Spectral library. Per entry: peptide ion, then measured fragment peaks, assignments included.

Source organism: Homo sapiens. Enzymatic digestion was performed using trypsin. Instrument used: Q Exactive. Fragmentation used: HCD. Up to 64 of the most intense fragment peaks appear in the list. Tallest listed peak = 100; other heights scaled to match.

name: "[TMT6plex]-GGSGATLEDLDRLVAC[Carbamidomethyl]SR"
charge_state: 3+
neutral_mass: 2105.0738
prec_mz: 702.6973
mzs: [545.295,431.239,660.351,974.979,1017.503,559.303,230.170,705.370,493.218,592.287,175.119,602.808,773.435,642.340,959.471,844.445,902.478,488.265,531.308,1245.616,376.275,543.309,158.092,974.477,245.124,1072.553,248.180,1187.580,965.972,1316.626,262.150,405.154,807.437,632.356,422.182,793.440,656.392,287.191,938.960,842.954,368.192,201.123,422.726,616.323,696.694,687.361,378.215,757.903,952.484,229.118,133.043,1273.624,672.364,1144.584,136.076,838.422,476.192,187.144,688.023,255.109,910.450,321.674,861.468,933.483]
intensities: [100.0,89.3,68.4,60.2,53.3,52.6,51.5,46.0,38.3,36.8,36.1,28.0,24.9,23.0,21.7,20.7,20.3,20.1,20.1,19.3,19.2,17.5,16.7,16.2,15.9,15.0,14.7,14.7,14.4,13.4,13.1,11.8,11.6,11.4,11.3,11.0,10.6,10.4,10.1,10.0,10.0,9.9,9.4,9.3,8.8,8.7,8.7,7.9,7.6,7.5,7.3,7.3,7.3,7.1,7.1,7.1,7.0,6.9,6.9,6.8,6.8,6.8,6.7,6.4]
assignment: ["y9^2+",null,"b6",null,"b9","b5","whole tag","y6","y4","y5","y1","y10^2+","b7","b6-H2O","y8-NH3","y7-NH3","b8","b4","a5","b11",null,null,"y1-NH3",null,"y2-NH3","y9-NH3",null,"y10-NH3",null,"y11-NH3","y2","y3-NH3","b14^2+","a6","y3",null,null,"b1",null,"b15^2+",null,"internal DL-CO","y7-NH3^2+",null,"p-H2O^3+","y6-H2O",null,"b13^2+",null,"internal DL","imm. C(cam)",null,null,null,null,"y15^2+","y4-NH3",null,null,null,"y17^2+",null,"y7",null]
Confidence: firm

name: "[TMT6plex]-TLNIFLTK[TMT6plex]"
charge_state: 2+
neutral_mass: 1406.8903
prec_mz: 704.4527
mzs: [230.170,558.345,376.276,331.218,818.498,737.476,477.324,671.429,120.081,365.238,590.409,444.302,643.436,303.223,1250.772,472.281,931.580,1253.782,964.606,702.362,1252.783,136.076,653.328,248.181,850.561,478.287,447.312,591.371,539.339,1249.770,408.228,287.192,886.474,530.350,548.362,1077.684,228.134,173.150,443.744,188.160,1051.560,416.307,176.160,815.448,825.463,682.440,790.505,940.503,711.427,559.325,695.446,1178.742,1086.557,717.847,175.119,227.103,1032.630,214.083,574.304,587.313,423.283,903.587,186.153,957.525]
intensities: [100.0,69.2,58.2,46.9,37.2,36.7,34.0,32.2,30.1,25.0,24.0,22.9,20.2,19.9,19.1,18.5,18.4,17.2,16.4,14.2,14.1,14.1,13.6,13.2,13.0,13.0,12.8,12.2,11.3,11.3,11.2,10.6,10.1,9.9,9.3,9.0,8.9,8.7,8.7,8.7,8.6,8.5,8.5,8.3,8.1,7.4,7.3,7.2,7.0,6.7,6.7,6.5,6.2,6.0,6.0,5.8,5.6,5.5,5.5,5.4,5.4,5.4,5.3,5.0]
assignment: ["whole tag","b3","y1","b1","b5","y4","y2","b4","imm. F",null,"y3","b2","a4","a1",null,null,"b6",null,"y6",null,null,null,null,null,"y5",null,null,null,null,null,null,null,null,"a3",null,"y7","internal LN",null,null,null,null,"a2",null,null,null,null,"a5",null,null,null,"p-H2O^2+",null,null,null,null,null,"b7",null,null,null,null,"a6",null,null]
Confidence: firm

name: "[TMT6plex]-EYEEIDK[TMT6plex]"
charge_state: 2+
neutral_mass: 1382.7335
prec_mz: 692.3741
mzs: [230.170,376.276,1226.613,359.213,780.360,1008.472,651.318,660.868,1229.620,248.181,331.218,604.385,491.305,522.275,1025.534,893.445,433.298,752.367,862.473,188.160,733.431,683.368,1154.579,1225.618,623.323,175.119,176.160,1026.484,1208.601,660.374,547.342,173.150,120.081,865.452,1211.608,571.328,186.153,494.282,229.167,918.983,1163.594,634.360,843.920,814.417,622.329,513.627,136.075,986.707,432.231,769.432,656.819,330.271,674.378,396.548,158.092,175.156,413.015,283.138,222.157,133.043,284.799,155.126,375.273,171.076]
intensities: [100.0,64.2,39.5,30.9,29.9,25.8,22.8,22.0,21.3,17.7,17.1,14.0,12.7,11.8,11.5,11.3,11.0,10.4,9.1,8.3,8.2,8.1,7.9,7.7,7.5,7.2,7.1,7.1,4.2,4.2,4.0,4.0,4.0,3.7,3.6,3.5,3.4,3.2,3.1,3.1,3.0,2.9,2.7,2.6,2.5,2.5,2.4,2.3,2.3,2.3,2.2,2.1,2.1,2.0,1.9,1.9,1.8,1.8,1.7,1.7,1.7,1.6,1.6,1.4]
assignment: ["whole tag","y1",null,"b1","b4","b6","b3",null,null,null,"a1","y3","y2","b2","y6","b5",null,"a4","y5",null,"y4","p-H2O^2+",null,null,"a3",null,null,null,null,null,null,null,null,"a5",null,null,null,"a2",null,null,null,null,null,null,null,null,"imm. Y",null,null,null,null,null,null,null,null,null,null,null,null,null,null,null,null,null]
Confidence: firm